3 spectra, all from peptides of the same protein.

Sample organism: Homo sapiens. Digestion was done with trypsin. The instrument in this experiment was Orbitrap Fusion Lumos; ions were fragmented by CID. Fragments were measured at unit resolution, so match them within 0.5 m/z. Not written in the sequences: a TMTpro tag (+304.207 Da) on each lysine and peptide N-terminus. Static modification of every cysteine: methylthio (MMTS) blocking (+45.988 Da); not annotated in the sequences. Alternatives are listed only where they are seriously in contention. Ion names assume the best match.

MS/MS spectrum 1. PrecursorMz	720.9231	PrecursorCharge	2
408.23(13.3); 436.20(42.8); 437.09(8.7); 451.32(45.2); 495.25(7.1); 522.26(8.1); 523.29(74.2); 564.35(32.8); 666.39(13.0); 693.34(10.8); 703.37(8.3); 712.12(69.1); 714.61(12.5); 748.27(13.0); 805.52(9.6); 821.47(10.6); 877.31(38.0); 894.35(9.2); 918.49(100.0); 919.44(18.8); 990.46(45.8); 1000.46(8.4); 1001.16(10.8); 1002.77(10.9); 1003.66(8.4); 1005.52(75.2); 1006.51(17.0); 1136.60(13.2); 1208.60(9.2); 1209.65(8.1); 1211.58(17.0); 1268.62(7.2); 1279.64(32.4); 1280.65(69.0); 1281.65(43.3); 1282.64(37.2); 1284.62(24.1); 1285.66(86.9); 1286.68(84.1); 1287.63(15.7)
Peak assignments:
451.32,y1 +K
564.35,y2 +L
693.34,y3 +E
821.47,y4 +Q
918.49,y5 +P
1005.52,y6 +S
436.20,b1 +M
523.29,b2 +S
748.27,b4 +PQ
877.31,b5 +E
990.46,b6 +L
408.23,a1
495.25,a2
712.12,precursor-H2O²⁺
437.09,b1 13C
919.44,y5 13C
1006.51,y6 13C
Proposed peptide: MSPQELK (almost certain)

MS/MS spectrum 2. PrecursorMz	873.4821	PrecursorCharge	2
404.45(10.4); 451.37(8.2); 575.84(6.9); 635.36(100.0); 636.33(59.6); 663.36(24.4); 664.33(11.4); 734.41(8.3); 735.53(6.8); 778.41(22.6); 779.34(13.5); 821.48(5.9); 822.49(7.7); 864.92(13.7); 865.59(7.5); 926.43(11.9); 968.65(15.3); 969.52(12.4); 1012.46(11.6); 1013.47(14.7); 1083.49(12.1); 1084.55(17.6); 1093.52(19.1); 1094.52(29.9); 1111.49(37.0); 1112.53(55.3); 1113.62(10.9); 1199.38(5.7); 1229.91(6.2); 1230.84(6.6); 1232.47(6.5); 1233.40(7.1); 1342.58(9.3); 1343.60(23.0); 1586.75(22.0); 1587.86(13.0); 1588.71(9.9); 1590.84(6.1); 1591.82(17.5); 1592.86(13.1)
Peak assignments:
451.37,y1 +K
635.36,y3 +PS
734.41,y4 +V
821.48,y5 +S
968.65,y6 +F
1083.49,y7 +D
1342.58,y10 +SGD
404.45,b1 +V
663.36,b4 +SGD
778.41,b5 +D
1012.46,b7 +FS
1111.49,b8 +V
1093.52,b8-H2O
664.33,b4 13C
779.34,b5 13C
Proposed peptide: VSGDDFSVPSK (almost certain)

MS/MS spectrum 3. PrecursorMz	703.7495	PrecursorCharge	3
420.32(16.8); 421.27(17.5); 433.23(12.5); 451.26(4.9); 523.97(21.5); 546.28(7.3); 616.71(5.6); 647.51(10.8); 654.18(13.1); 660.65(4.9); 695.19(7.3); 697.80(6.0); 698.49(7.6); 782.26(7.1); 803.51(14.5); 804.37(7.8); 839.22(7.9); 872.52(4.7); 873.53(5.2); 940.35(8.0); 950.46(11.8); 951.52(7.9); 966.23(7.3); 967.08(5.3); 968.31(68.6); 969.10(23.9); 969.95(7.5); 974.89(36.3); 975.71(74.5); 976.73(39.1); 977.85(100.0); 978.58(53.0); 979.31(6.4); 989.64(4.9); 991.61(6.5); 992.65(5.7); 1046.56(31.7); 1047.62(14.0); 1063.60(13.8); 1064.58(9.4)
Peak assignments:
1046.56,y6
523.97,y6²⁺
654.18,y8²⁺ +FI
839.22,y11²⁺ +LQE
433.23,b1 +Q
546.28,b2 +L
803.51,b4 +QE
950.46,b5 +F
1063.60,b6 +I
968.31,b11²⁺
804.37,b4 13C
951.52,b5 13C
1047.62,y6 13C
1064.58,b6 13C
Proposed peptide: QLQEFIPNIKDR (almost certain)

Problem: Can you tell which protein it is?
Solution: Transcription termination factor 1 (TTF1, Q15361).

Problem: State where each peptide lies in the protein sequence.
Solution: VSGDDFSVPSK (402-412), QLQEFIPNIKDR (497-508), MSPQELK (689-695).

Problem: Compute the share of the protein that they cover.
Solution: Coverage = 30/905 residues = 3%.